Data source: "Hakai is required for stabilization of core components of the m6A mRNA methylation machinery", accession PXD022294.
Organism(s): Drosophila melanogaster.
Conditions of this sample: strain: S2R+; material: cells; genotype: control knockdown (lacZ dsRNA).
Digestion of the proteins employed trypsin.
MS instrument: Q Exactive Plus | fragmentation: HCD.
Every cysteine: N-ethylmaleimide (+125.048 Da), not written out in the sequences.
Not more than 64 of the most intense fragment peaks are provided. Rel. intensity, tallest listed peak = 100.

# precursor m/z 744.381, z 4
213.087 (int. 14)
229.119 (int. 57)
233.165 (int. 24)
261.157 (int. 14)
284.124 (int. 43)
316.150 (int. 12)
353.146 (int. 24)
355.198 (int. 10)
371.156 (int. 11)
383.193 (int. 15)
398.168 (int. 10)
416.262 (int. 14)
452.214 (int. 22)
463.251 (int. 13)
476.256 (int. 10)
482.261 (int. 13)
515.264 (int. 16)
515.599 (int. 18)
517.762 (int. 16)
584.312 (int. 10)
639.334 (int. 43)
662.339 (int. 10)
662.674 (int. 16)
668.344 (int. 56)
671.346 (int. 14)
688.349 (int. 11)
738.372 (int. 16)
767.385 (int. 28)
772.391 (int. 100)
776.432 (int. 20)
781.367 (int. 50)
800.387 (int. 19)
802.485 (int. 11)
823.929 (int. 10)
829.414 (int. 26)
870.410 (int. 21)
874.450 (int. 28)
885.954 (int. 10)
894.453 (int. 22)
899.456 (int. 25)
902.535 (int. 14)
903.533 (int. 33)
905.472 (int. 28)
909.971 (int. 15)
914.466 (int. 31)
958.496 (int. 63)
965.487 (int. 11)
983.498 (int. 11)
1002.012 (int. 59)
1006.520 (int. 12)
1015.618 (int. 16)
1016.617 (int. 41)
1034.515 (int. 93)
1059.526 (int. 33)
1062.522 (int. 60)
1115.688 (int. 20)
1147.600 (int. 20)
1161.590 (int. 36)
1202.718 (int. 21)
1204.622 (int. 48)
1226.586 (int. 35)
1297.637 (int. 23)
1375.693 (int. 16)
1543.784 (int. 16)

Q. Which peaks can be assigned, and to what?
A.
284.12,internal-PAD
383.19,internal-PADV
398.17,internal-NPAD
463.25,y5
482.26,internal-PADVV
515.26,y15^3
515.60,y15^3+i
517.76,b8^2
671.35,y7
688.35,y13^2
772.39,y15^2
776.43,b6
800.39,y8
829.41,y16^2
885.95,y17^2
899.46,y9
905.47,b7
914.47,y18^2
1006.52,a8
1034.52,b8
1062.52,y10
1147.60,b9
1161.59,y11
1204.62,b10
1375.69,y13
1543.78,y15

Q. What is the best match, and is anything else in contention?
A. LIRETYEEIGLNPADVVYVEAHGTGTK, 0.99
Likely interfering peptide: LDSPATLHVAFNALSCYRK (3+, m/z 744.38): b2 229.12, b3 316.15, y5 781.37, y6 894.45, y7 965.49, y10 1297.64